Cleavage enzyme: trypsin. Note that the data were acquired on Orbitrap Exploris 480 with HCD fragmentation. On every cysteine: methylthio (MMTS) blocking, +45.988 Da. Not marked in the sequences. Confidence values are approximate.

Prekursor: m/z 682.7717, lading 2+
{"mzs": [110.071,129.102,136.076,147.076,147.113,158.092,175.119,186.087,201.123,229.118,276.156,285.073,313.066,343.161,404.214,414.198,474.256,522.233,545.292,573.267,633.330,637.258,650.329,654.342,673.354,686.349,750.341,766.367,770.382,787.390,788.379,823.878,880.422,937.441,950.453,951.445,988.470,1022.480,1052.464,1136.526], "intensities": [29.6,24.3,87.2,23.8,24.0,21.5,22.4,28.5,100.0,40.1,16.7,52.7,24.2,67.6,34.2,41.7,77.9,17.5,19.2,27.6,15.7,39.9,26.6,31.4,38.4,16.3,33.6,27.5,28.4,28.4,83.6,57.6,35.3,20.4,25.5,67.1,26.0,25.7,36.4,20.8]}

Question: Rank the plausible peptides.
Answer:
* YCSSQIDAEM[+15.9949]R [99%]

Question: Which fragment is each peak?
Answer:
mz,ion
136.076,imm. Y
158.092,y1-NH3
175.119,y1
285.073,a2
313.066,b2
522.233,y4
637.258,y5
686.349,y6-CH4SO
750.341,y6
988.470,y9-CH4SO
1052.464,y9
Probable co-eluting peptide: DINAYNGAAPTEK (2+), giving y1 147.113, b2 229.118, y2 276.156, b3 343.161, b4 414.198, y4 474.256, y5 545.292, y7 673.354, y8 787.390, y9 950.453